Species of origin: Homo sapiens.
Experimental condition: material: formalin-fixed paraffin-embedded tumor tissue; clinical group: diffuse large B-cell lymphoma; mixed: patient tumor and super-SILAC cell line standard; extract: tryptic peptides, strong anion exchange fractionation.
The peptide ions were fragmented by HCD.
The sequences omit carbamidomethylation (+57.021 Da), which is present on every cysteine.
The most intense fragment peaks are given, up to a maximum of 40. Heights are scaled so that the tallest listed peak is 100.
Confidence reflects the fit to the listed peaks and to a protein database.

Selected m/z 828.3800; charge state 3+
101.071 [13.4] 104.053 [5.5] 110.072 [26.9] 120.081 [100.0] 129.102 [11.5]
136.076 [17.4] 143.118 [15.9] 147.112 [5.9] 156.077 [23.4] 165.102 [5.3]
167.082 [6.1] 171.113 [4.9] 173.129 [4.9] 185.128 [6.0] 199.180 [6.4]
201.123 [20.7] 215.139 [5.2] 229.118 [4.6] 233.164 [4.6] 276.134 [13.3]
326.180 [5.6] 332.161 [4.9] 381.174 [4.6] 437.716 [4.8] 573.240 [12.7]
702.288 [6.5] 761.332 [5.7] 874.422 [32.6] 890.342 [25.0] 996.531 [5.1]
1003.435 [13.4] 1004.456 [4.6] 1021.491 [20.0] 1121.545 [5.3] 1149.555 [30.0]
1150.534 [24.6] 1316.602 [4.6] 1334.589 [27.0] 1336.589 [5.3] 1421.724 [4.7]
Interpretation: FRCPEALFQPSFLGMESCGIH
Assignment confidence: 0.99
Not ruled out: none in contention
Modifications: only the fixed ones; Mass error: -2.0 ppm; Explained intensity: 75%; Cleavages seen: 10 of 20; Precursor neutral mass: 2482.118 Da; Residues whose order the peaks leave open: F1-A6, P10-F12, G14-M15, S17-C18, G19-I20
What each peak is: 101.07 Q immonium | 104.05 M immonium | 110.07 H immonium | 120.08 F immonium | 143.12 int LG-CO | 156.08 y1 | 171.11 int LG | 185.13 int AL | 276.13 int FQ | 326.18 y3 | 332.16 int PSF | 381.17 b6 2+ | 437.72 b7 2+ | 573.24 y5 | 702.29 y6 | 761.33 b6 | 874.42 b7 | 890.34 y8 | 1003.44 y9 | 1004.46 b8-NH3 | 1021.49 b8 | 1149.56 b9 | 1316.60 b11-NH3 | 1334.59 y12